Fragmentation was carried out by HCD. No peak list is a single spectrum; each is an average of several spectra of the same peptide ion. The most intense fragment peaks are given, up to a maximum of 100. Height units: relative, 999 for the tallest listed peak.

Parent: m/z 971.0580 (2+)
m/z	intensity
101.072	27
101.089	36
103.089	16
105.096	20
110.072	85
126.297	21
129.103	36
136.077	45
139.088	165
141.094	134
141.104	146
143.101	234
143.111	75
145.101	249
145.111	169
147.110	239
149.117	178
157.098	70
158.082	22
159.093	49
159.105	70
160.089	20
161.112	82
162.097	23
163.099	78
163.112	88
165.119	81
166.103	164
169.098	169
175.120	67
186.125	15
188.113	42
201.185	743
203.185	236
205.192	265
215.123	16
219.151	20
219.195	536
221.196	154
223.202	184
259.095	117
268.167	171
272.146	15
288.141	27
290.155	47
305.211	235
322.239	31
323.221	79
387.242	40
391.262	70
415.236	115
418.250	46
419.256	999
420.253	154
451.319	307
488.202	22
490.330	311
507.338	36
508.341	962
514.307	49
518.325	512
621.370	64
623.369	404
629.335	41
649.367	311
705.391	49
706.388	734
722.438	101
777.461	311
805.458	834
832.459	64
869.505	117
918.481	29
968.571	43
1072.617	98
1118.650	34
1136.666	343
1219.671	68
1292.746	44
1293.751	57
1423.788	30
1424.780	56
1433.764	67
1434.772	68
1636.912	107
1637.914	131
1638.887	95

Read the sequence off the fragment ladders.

Neutral precursor mass: 1940.101 Da, from m/z 971.0580 at charge 2+.

Reading from the C-terminal end, the y series starts at water plus a proton (19.018):
y1 451.319: +432.301 = K(+304.21)
y2 508.341: +57.022 = G
y3 623.369: +115.028 = a gap consistent with D
y4 722.438: +99.069 = V
y5 869.505: +147.067 = F
y6 968.571: +99.066 = V
y8 1136.666: +168.095 = a mass that would fit A + P
y10 1292.746: +156.080 = a mass that would fit G + V
y11 1423.788: +131.042 = M
The whole peptide (MH+) lies 517.32 above the last y ion, matching a mass that would fit G + R, or N + V, after taking off the terminal +304.21

Start at 1.007 (a proton) and follow the b series from the N-terminus:
b1 419.256: +418.249 = N with the terminal +304.21
b2 518.325: +99.069 = V
b3 649.367: +131.042 = M
b4 706.388: +57.021 = G
b5 805.458: +99.070 = V
b? 1072.617: +267.159 = unidentified residues
b? 1219.671: +147.054 = F
b? 1433.764: +214.093 = a mass that would fit D + V
From the final b ion to the full peptide (MH+, water subtracted): 489.33 = a mass that would fit G + K(+304.21)

Reading, N- to C-terminus: [iTRAQ8plex]-NVMGV<gap 168.095>VFV<gap 115.028>GK[iTRAQ8plex] (unresolved stretches are given as masses).

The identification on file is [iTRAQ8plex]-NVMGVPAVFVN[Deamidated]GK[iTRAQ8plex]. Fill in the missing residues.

168.095 Da is PA, whose residues add up to 168.090.
115.028 Da is N[Deamidated], whose residues add up to 115.027.
The whole peptide comes to 1940.101 Da, against 1940.101 measured.

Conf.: 99%
Ions assigned:
129.103,int(GV-CO)
141.104,int(PA-CO)
157.098,int(GV)
169.098,int(PA)
268.167,int(VPA)
288.141,int(VMG)
305.211,tag ion
391.262,a1
415.236,int(PAVF)
419.256,b1
420.253,b1 13C
451.319,y1
490.330,a2
508.341,y2
514.307,int(PAVFV)
518.325,b2
621.370,a3
623.369,y3
629.335,int(PAVFVN[Deamidated])
649.367,b3
706.388,b4
722.438,y4
777.461,a5
805.458,b5
869.505,y5
968.571,y6
1072.617,b8
1136.666,y8
1219.671,b9
1292.746,y10
1293.751,y10 13C
1423.788,y11
1433.764,b11
1434.772,b11 13C